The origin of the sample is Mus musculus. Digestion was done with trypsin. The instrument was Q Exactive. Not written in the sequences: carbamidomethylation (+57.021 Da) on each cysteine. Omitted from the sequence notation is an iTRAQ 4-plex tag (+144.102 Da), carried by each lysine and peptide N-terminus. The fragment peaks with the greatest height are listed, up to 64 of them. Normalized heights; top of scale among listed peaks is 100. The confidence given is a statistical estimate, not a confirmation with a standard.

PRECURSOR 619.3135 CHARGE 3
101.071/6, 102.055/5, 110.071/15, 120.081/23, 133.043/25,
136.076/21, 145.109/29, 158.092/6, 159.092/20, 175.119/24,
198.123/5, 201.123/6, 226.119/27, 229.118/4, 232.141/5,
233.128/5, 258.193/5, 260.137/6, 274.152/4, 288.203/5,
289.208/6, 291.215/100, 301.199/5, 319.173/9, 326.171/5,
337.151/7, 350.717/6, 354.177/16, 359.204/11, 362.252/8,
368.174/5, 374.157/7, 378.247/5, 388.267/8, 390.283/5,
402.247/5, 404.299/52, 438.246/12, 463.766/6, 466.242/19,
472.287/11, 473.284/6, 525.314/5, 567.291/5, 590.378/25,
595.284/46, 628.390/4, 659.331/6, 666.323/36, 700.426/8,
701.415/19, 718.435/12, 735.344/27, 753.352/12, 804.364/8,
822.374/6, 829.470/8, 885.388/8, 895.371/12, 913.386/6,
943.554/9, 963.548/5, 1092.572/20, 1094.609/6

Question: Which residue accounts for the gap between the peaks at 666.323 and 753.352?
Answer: The two peaks differ by 87.029; this matches serine (S), residue mass 87.032.

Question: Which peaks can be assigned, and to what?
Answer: 291.215: y(1), 404.299: y(2), 595.284: b(4), 666.323: b(5), 145.109: whole tag, 735.344: b(6)-H2O, 226.119: internal-PQ, 590.378: y(3), 133.043: immonium C(cam), 120.081: immonium F, 159.092: immonium W, 701.415: y(4)-NH3, 466.242: b(3), 354.177: internal-PQQ, 753.352: b(6), 895.371: b(7)-H2O, 438.246: a(3), 718.435: y(4), 319.173: b(2), 943.554: y(6), 885.388: a(7), 829.470: y(5)-NH3, 700.426: y(4)-H2O, 101.071: immonium Q, 463.766: y(6)-NH3^2+, 913.386: b(7), 232.141: b(1), 198.123: internal-PQ-CO, 567.291: a(4), 102.055: immonium E

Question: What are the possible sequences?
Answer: SSFEASCPQQWIK
Confidence in the match: confident, 99%
Could also be: none

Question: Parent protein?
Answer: Cytochrome c oxidase assembly factor 6 homolog (Coa6, Q8BGD8), residues 38 to 50.

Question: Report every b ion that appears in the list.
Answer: b1, b2, b3, b4, b5, b6 and b7.

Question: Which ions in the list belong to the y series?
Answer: y1, y2, y3, y4 and y6.